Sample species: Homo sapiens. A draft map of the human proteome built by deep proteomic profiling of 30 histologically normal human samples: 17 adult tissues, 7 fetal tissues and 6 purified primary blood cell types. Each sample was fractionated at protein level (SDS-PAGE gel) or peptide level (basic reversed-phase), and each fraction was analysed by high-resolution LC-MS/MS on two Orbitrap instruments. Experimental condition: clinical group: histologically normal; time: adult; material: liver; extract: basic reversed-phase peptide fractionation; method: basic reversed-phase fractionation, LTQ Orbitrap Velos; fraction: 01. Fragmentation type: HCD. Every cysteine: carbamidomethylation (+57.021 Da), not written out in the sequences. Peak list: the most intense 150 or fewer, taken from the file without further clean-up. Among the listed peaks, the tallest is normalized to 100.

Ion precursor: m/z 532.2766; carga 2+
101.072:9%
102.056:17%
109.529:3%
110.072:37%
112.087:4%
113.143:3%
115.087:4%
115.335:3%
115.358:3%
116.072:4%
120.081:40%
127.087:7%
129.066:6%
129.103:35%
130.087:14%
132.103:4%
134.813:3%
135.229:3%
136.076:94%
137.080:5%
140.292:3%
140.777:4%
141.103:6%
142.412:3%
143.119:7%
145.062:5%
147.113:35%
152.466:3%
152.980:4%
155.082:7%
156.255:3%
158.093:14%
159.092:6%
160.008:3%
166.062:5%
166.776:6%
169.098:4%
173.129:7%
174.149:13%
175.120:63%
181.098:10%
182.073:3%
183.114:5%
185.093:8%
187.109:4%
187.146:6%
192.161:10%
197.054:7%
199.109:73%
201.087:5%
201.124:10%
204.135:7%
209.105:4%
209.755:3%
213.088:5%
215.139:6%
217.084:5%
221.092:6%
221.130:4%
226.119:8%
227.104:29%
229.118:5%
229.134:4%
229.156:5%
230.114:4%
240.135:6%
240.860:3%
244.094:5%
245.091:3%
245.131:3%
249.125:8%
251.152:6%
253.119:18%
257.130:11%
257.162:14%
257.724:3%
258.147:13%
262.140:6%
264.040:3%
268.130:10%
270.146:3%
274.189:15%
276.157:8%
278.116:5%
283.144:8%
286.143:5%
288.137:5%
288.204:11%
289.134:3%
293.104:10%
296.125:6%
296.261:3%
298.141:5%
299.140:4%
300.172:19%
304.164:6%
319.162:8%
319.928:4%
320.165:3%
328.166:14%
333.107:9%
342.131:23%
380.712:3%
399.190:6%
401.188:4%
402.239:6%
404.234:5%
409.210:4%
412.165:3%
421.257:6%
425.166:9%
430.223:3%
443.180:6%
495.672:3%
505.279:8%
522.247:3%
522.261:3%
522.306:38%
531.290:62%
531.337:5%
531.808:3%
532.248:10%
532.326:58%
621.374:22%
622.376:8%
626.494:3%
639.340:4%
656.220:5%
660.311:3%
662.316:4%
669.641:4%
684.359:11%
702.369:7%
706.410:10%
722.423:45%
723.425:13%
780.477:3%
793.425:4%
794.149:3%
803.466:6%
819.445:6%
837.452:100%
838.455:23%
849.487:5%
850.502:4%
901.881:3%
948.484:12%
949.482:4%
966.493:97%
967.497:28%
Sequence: PEDTVTFVR (secure)
Formula: C47H74N12O16
Calculated mass: 1062.5346 Da
Error: +3.8 ppm
Intensity explained: 44%
Source protein: Sterol 26-hydroxylase, mitochondrial (CYP27A1, Q02318)
Measured neutral mass: 1062.539 Da
Fragment matches: 102.056 immonium E | 112.087 immonium R-NH3 | 120.081 immonium F | 158.093 y1-NH3 | 173.129 int TV-CO | 175.120 y1 | 183.114 int TV-H2O | 199.109 a2 | 201.124 int TV | 217.084 int DT | 221.130 int TF-CO | 227.104 b2 | 249.125 int TF | 257.162 y2-NH3 | 274.189 y2 | 342.131 b3 | 404.234 y3-NH3 | 421.257 y3 | 425.166 b4-H2O | 443.180 b4 | 505.279 y4-NH3 | 522.306 y4 | 621.374 y5 | 622.376 y5 isotope | 722.423 y6 | 723.425 y6 isotope | 819.445 y7-H2O | 837.452 y7 | 838.455 y7 isotope | 948.484 y8-H2O | 949.482 y8-H2O isotope | 966.493 y8 | 967.497 y8 isotope